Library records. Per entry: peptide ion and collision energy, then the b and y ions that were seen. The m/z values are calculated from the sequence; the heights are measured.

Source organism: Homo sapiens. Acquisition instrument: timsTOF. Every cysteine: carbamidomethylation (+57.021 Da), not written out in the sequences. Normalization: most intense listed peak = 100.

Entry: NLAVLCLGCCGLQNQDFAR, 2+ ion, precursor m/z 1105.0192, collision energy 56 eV
299.171 89 b3
393.224 30 y3
398.240 100 b4
508.251 97 y4
511.324 61 b5
636.310 44 y5
671.354 38 b6
750.353 59 y6
784.439 31 b7
841.460 14 b8
878.411 18 y7
1001.491 68 b9
1048.517 23 y9
1161.521 33 b10
1208.548 47 y10
1368.578 15 y11
1425.600 43 y12
1538.684 29 y13

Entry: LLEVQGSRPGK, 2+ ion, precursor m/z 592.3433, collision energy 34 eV
227.175 34 b2
301.187 7 y3
356.218 27 b3
455.286 8 b4
457.288 11 y4
544.320 17 y5
583.345 11 b5
601.342 100 y6
727.398 4 b7
729.400 92 y7
828.469 51 y8
883.500 5 b8
957.511 75 y9
1037.574 5 b10
1070.595 13 y10

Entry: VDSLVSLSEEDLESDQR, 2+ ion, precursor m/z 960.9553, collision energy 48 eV
303.178 53 y2
415.219 23 b4
505.237 20 y4
601.319 56 b6
634.279 37 y5
714.403 13 b7
747.363 30 y6
862.390 7 y7
930.478 100 b9
991.433 17 y8
1120.475 28 y9
1207.507 9 y10
1407.623 29 y12

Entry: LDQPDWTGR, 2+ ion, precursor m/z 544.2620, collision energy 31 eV
229.118 8 b2
333.188 21 y3
357.177 17 b3
519.267 34 y4
634.294 19 y5
731.347 100 y6
755.336 13 b6
859.406 23 y7
974.433 18 y8

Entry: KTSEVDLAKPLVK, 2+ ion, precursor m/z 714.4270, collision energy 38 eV
317.182 7 b3
359.265 76 y3
446.225 95 b4
456.318 100 y4
545.293 85 b5
584.413 52 y5
655.450 85 y6
660.320 72 b6
768.534 42 y7
773.404 15 b7
844.441 31 b8
883.561 35 y8
972.536 33 b9
982.630 48 y9
1111.672 26 y10
1182.673 17 b11
1198.704 70 y11
1299.752 33 y12

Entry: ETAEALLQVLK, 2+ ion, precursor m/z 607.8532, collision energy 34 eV
260.197 47 y2
359.265 23 y3
487.324 19 y4
502.214 39 b5
600.408 51 y5
713.492 31 y6
784.529 100 y7
913.572 45 y8
984.609 12 y9
1085.656 34 y10

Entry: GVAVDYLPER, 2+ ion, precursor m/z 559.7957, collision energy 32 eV
304.162 80 y2
401.214 96 y3
514.298 41 y4
677.362 68 y5
792.389 100 y6
815.430 33 b8
891.457 51 y7
962.494 52 y8

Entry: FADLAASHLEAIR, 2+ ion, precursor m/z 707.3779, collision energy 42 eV
219.113 89 b2
334.140 75 b3
359.240 41 y3
447.224 32 b4
488.283 76 y4
518.261 66 b5
589.298 48 b6
601.367 27 y5
676.330 29 b7
738.426 62 y6
825.458 86 y7
896.495 100 y8
967.532 46 y9
1195.643 26 y11
1266.680 15 y12